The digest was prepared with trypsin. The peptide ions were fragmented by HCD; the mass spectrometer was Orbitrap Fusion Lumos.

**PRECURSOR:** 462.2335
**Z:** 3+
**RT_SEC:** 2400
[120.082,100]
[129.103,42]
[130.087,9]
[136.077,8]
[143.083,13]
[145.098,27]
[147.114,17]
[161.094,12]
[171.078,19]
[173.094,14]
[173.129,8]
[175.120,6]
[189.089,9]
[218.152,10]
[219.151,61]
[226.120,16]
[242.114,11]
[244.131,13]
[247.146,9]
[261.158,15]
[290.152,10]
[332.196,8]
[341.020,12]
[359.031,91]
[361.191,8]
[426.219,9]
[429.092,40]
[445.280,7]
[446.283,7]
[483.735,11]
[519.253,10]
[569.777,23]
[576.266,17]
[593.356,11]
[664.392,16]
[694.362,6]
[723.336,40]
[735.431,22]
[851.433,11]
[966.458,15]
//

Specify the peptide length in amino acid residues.
A total of 12 residues.

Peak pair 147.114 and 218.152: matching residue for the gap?
Gap 71.038: alanine (A), residue mass 71.037.

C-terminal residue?
Lysine (K).

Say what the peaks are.
120.082 [imm. F], 219.151 [a2+], 129.103 [y1-H2O+], 723.336 [y6+], 145.098 [TA-CO internal], 569.777 [y10++], 576.266 [y5+], 147.114 [y1+], 966.458 [y8+], 173.094 [TA internal], 244.131 [DK internal], 851.433 [y7+], 483.735 [y8++], 519.253 [y9++], 218.152 [y2+], 247.146 [b2+], 130.087 [y1-NH3+], 426.219 [y7++], 332.196 [y3+]

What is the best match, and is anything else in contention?
- FVTADKFDENAK 0.99

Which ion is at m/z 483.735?
The ion at m/z 483.735 is y8++, corresponding to the last 8 residues (DKFDENAK), charge 2+.